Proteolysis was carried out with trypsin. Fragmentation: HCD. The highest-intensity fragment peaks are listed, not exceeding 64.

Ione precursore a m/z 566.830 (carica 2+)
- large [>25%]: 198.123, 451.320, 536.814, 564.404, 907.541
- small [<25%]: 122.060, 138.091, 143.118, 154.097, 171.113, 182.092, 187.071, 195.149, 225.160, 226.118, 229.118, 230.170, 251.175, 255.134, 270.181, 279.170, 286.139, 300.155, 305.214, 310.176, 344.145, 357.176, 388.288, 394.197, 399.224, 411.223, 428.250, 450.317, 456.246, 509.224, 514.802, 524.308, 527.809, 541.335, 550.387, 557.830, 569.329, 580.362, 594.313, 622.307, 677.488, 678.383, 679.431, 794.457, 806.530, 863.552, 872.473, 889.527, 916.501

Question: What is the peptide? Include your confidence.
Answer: APGIDDIK[TMTpro]
Probability: 0.95

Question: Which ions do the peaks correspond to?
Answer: 143.118 [int. GI-CO], 171.113 [int. GI], 198.123 [a3], 226.118 [b3], 229.118 [int. ID], 286.139 [int. GID], 305.214 [whole tag], 344.145 [int. IDD], 451.320 [y1], 557.830 [parent-H2O²⁺], 564.404 [y2], 679.431 [y3], 794.457 [y4], 889.527 [y5-H2O], 907.541 [y5]